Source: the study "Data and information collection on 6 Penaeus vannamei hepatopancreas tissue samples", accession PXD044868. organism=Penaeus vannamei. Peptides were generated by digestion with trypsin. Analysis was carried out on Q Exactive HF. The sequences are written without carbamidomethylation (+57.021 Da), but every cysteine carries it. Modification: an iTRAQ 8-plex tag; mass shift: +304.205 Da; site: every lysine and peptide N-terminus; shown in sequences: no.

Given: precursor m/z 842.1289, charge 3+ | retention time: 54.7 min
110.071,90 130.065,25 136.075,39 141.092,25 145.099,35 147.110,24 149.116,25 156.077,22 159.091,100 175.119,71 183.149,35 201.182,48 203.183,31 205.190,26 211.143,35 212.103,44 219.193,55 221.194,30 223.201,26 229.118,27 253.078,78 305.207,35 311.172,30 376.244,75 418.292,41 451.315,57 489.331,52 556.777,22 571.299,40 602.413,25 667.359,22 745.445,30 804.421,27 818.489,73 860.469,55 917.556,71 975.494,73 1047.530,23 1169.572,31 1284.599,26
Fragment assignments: y1 (175.119); y6 (745.445); y7 (860.469); y8 (975.494); y9^2+ (556.777); y10 (1169.572); y11 (1284.599); y14^2+ (804.421); b1 (376.244); b2 (489.331); b3 (602.413); b5 (818.489); b6 (917.556); internal PL-28 (183.149); internal PL (211.143); internal EV (229.118); Imm-H (110.071)
Top candidate: AILSEVPLIDGHN[+0.9840]DLVMNIR [99%]
Mods: deamidation on N13
Formula: C104[13C]7H186N29[15N]O34S
Theoretical neutral mass: 2523.3674 Da
Mass error: -1.0 ppm
Intensity explained: 48%
Cleavages seen: 12 of 19
Organism: Penaeus vannamei
Measured neutral mass: 2523.365 Da
Residues the ladder does not order: S4-E5, P7-I9, L15-I19